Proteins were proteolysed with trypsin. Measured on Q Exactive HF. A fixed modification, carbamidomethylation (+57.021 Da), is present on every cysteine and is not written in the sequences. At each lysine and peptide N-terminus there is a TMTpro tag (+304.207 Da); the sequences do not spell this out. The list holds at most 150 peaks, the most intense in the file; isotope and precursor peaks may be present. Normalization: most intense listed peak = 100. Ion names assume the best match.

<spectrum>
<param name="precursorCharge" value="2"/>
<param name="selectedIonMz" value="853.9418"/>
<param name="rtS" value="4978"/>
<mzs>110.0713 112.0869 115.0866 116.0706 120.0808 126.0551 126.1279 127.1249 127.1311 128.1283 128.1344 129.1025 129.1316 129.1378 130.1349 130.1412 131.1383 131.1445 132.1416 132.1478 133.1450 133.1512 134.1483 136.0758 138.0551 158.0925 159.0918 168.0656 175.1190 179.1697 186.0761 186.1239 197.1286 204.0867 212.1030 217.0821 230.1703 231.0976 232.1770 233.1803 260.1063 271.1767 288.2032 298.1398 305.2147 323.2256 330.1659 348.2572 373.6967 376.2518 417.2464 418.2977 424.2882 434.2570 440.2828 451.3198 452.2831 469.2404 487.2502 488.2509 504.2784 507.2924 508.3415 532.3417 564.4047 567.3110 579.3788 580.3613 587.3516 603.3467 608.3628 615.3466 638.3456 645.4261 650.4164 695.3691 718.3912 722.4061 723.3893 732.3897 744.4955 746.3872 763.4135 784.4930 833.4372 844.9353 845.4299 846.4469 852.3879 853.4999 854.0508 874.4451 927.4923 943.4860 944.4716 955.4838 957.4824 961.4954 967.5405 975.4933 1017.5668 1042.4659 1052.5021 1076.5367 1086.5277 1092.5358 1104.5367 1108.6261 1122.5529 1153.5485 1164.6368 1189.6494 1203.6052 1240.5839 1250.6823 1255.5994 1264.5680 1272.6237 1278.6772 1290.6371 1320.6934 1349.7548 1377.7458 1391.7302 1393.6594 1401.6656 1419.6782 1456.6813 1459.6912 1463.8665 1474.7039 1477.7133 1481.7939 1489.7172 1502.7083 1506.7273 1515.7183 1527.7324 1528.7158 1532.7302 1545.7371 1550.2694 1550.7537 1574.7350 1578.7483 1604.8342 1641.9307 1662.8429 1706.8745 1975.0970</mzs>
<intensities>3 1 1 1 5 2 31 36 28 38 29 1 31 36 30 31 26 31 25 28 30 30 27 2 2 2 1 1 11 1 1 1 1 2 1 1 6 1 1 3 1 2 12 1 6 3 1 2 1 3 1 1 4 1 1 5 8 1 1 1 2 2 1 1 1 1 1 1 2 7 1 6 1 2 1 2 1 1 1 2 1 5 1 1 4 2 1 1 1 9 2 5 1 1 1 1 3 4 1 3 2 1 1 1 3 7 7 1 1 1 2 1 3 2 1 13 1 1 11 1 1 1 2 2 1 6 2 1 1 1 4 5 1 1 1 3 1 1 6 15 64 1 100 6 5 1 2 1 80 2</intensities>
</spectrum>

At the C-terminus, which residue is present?
R, arginine.

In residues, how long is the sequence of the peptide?
The peptide is 11 residues long.

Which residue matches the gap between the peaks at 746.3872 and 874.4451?
For a gap of 128.0579, the match is glutamine (Q), with residue mass 128.0586.

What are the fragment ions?
175.1190 = y_1, 288.2032 = y_2, 417.2464 = y_3, 504.2784 = y_4, 603.3467 = y_5, 732.3897 = y_6, 833.4372 = y_7, 961.4954 = y_8, 1092.5358 = y_9, 1255.5994 = y_10, 452.2831 = b_1, 615.3466 = b_2, 746.3872 = b_3, 874.4451 = b_4, 975.4933 = b_5, 1104.5367 = b_6, 1203.6052 = b_7, 1290.6371 = b_8, 1419.6782 = b_9, 158.0925 = y_1-NH3, 271.1767 = y_2-NH3, 487.2502 = y_4-NH3, 943.4860 = y_8-H2O, 944.4716 = y_8-NH3, 957.4824 = b_5-H2O, 1086.5277 = b_6-H2O, 1272.6237 = b_8-H2O, 1401.6656 = b_9-H2O, 424.2882 = a_1, 587.3516 = a_2, 718.3912 = a_3, 846.4469 = a_4, 1076.5367 = a_6, 844.9353 = parent-H2O 2+, 1706.8745 = parent, 330.1659 = internal TEV, 112.0869 = immonium R-NH3, 120.0808 = immonium F, 136.0758 = immonium Y, 305.2147 = whole tag, 126.1279 = reporter ion, 127.1249 = reporter ion, 127.1311 = reporter ion, 128.1283 = reporter ion, 128.1344 = reporter ion, 129.1316 = reporter ion, 129.1378 = reporter ion, 130.1349 = reporter ion, 130.1412 = reporter ion, 131.1383 = reporter ion, 131.1445 = reporter ion, 132.1416 = reporter ion, 132.1478 = reporter ion, 133.1450 = reporter ion, 133.1512 = reporter ion, 134.1483 = reporter ion, 845.4299 = parent-H2O 2+ 13C

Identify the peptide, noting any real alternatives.
1) FYMQTEVSELR: near certain